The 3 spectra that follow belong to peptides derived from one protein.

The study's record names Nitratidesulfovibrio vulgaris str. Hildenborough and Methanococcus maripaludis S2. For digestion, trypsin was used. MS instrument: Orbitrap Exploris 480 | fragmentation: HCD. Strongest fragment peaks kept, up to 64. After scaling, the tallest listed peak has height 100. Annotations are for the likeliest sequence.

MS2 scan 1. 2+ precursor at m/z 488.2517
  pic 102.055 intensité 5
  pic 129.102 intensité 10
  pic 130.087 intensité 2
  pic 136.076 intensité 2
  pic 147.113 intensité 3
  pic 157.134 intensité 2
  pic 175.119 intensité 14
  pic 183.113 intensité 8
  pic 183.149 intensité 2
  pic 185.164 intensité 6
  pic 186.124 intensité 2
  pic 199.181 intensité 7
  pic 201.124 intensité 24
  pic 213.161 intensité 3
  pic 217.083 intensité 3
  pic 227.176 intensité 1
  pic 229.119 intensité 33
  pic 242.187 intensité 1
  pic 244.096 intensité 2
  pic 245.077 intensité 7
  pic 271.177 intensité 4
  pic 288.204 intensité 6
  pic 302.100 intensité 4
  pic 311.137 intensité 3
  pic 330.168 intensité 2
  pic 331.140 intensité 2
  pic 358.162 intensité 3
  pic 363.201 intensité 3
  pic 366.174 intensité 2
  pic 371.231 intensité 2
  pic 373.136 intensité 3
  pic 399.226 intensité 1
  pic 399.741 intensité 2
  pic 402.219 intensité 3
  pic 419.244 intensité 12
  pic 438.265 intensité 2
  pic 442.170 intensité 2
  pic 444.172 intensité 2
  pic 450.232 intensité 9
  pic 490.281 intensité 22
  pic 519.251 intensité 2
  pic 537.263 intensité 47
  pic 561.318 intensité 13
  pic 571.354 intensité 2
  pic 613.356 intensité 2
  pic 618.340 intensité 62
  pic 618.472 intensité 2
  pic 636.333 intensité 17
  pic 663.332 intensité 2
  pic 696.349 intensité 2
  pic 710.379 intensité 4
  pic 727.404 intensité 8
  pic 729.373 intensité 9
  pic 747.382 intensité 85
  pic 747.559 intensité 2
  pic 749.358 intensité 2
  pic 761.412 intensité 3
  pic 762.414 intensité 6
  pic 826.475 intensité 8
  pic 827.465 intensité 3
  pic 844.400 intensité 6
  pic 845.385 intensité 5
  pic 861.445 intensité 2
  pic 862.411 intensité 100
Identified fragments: 862.411 y8, 747.382 y7, 618.340 y6, 229.119 b2, 201.124 a2, 490.281 y4, 175.119 y1, 561.318 y5, 419.244 y3, 729.373 y7-H2O, 245.077 DE internal, 288.204 y2, 844.400 y8-H2O, 102.055 E immonium, 845.385 y8-NH3, 302.100 DEG internal, 271.177 y2-NH3, 373.136 DEGA internal, 217.083 DE-CO internal, 358.162 b3, 402.219 y3-NH3, 330.168 a3
Peptide: IDEGAAMIR [99%]
Likely also present: LKEIENVVSSSTR/3 at m/z 487.94, with 242.187 b2, 363.201 y3, 371.231 b3, 450.232 y4, 537.263 y5, 613.356 b5, 636.333 y6, 727.404 b6

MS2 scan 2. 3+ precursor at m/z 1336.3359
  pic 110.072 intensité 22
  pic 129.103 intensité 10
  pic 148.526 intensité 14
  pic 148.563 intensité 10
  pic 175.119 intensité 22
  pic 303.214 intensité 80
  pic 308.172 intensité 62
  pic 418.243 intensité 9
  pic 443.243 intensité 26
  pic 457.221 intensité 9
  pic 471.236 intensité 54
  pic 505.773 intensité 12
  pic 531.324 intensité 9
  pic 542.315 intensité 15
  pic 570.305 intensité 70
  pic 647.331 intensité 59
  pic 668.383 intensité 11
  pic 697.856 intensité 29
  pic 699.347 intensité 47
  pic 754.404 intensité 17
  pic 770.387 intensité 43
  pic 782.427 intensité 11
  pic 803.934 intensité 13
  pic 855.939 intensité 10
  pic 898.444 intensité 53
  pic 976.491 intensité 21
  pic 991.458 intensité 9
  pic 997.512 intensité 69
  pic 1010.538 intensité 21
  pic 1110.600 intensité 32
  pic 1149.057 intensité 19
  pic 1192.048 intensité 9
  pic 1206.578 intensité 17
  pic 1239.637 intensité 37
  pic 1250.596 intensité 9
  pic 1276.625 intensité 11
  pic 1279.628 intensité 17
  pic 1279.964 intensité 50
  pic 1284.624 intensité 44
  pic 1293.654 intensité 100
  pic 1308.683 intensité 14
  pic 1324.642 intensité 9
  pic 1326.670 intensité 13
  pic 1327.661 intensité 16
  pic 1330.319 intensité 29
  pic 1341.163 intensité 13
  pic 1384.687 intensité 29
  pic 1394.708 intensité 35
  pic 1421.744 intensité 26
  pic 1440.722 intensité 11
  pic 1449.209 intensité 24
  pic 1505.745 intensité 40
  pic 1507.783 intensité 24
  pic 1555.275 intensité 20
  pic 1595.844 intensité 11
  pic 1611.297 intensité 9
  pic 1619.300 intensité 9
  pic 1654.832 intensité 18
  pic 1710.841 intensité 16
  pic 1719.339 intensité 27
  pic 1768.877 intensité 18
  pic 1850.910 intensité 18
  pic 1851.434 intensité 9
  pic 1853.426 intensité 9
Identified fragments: 1293.654 y11, 303.214 y2, 570.305 b5, 997.512 b9, 308.172 b3, 647.331 y11²⁺, 471.236 b4, 898.444 b8, 1279.964 y34³⁺ M+1, 699.347 b6, 1284.624 y23²⁺, 770.387 b7, 1505.745 y27²⁺, 1239.637 b11, 1394.708 y12, 1110.600 b10, 1384.687 y25²⁺, 697.856 y12²⁺, 1330.319 prec-H2O³⁺, 1719.339 y31²⁺, 443.243 a4, 1421.744 b13-H2O, 1449.209 y26²⁺, 1507.783 y13, 110.072 H immonium, 175.119 y1, 976.491 y17²⁺, 1010.538 y8, 1555.275 y28²⁺, 1149.057 y20²⁺, 1768.877 y32²⁺, 1654.832 y30²⁺, 1206.578 y21²⁺, 1279.628 y34³⁺, 754.404 y13²⁺, 1326.670 b12, 1341.163 y24²⁺, 803.934 y14²⁺, 505.773 y8²⁺, 782.427 y6, 668.383 y5, 1276.625 y11-NH3, 1595.844 b15, 855.939 b16²⁺, 1250.596 b23²⁺, 418.243 y3, 531.324 y4, 1619.300 y29²⁺, 457.221 GHYV internal, 1192.048 b22-H2O²⁺
Peptide: IGHYVEAQVLESIGVDMVDESEVLTPADEVNHIDKR [99%]

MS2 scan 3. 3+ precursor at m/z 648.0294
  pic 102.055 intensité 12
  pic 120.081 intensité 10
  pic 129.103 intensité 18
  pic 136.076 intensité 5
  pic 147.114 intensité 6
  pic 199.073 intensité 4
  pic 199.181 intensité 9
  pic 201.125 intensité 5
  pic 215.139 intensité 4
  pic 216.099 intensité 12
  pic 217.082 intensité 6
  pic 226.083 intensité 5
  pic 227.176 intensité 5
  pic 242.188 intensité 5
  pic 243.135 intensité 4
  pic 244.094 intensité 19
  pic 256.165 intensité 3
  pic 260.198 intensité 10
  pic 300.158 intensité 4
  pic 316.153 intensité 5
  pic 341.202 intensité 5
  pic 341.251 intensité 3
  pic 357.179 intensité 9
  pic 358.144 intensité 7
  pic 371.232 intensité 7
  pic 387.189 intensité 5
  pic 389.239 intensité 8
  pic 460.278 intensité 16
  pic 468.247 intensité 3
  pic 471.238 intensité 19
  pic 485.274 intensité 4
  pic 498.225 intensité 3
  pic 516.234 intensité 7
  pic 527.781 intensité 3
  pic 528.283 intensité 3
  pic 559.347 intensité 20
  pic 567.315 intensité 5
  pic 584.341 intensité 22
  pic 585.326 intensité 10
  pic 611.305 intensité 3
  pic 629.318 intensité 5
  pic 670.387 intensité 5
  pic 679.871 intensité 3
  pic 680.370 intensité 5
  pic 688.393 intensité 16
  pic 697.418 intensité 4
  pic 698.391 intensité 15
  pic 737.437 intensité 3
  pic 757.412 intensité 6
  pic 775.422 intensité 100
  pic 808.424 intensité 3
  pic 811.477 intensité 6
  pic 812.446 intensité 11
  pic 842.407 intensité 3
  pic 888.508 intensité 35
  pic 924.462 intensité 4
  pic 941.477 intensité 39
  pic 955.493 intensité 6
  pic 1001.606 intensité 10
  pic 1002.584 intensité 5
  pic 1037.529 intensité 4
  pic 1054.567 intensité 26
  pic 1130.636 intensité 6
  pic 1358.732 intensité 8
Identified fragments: 775.422 y7, 941.477 b8, 888.508 y8, 1054.567 b9, 584.341 b5, 559.347 y5, 244.094 b2, 471.238 b8²⁺, 129.103 y1-H2O, 688.393 y6, 460.278 y4, 102.055 E immonium, 216.099 a2, 812.446 b7, 260.198 y2, 357.179 b3, 199.181 LI-CO internal, 389.239 y3, 1358.732 y12, 358.144 PME internal, 371.232 y3-H2O, 147.114 y1, 217.082 SE internal, 757.412 y7-H2O, 1130.636 y10, 242.188 y2-H2O, 226.083 b2-H2O, 567.315 b5-NH3, 670.387 y6-H2O, 680.370 y12²⁺ M+1, 227.176 LI internal, 387.189 SEVA internal, 316.153 SEV internal, 201.125 IS internal, 341.202 b6²⁺, 300.158 EVA internal, 243.135 EL internal, 485.274 b4, 924.462 b8-NH3, 215.139 EL-CO internal, 1037.529 b9-NH3, 199.073 SE-H2O internal, 528.283 b9²⁺ M+1, 527.781 b9²⁺, 679.871 y12²⁺, 468.247 b4-NH3
Peptide: NELKVPMELISEVAELK [99%]

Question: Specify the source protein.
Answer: Pyridoxal 5'-phosphate synthase subunit PdxS (pdxS, Q6M115, Methanococcus maripaludis).

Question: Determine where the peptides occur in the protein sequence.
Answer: IGHYVEAQVLESIGVDMVDESEVLTPADEVNHIDKR (84-119), IDEGAAMIR (139-147), NELKVPMELISEVAELK (192-208).

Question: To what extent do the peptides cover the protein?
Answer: 62 of 299 residues (21%).